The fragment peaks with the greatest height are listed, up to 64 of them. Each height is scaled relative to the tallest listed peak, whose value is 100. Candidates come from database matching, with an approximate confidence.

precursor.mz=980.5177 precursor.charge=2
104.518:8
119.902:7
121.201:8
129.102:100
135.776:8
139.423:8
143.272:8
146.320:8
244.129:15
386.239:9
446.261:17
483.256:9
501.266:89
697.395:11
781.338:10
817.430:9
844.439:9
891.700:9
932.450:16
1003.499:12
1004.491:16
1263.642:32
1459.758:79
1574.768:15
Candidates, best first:
1) SGIKDPVFIADEIEGLEK (prob. 0.90)
Precursor error: +0.4 ppm
Bonds covered: 7 of 17
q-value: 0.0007
Stretches of unproven order: S1-K4, P6-V7, F8-I9, E12-E14, G15-K18
Marked peaks:
* 446.261 = y4
* 817.430 = y7
* 932.450 = y8
* 1003.499 = y9
* 1263.642 = y11
* 1459.758 = y13
* 1574.768 = y14
* 386.239 = b4
* 501.266 = b5
* 697.395 = b7
* 129.102 = y1-H2O
* 483.256 = b5-H2O
* 244.129 = int(KD)

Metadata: Species: Clostridioides difficile 630. The study follows the proteome of Clostridioides difficile 630Δerm adapting to a sublethal dose of the antimicrobial peptide nisin. Cultures in three biological replicates were sampled before treatment and 90 and 180 min after nisin addition. Cytosolic and membrane-enriched fractions were analysed separately by gel-based LC-MS/MS. Conditions of this sample: strain: 630Δerm; genotype: wild type; material: cells; medium: brain heart infusion; treatment: none (control, before nisin); time: 0 min; extract: membrane fraction; method: Q Exactive, top10 DDA. enzyme=trypsin. Fragmentation | HCD.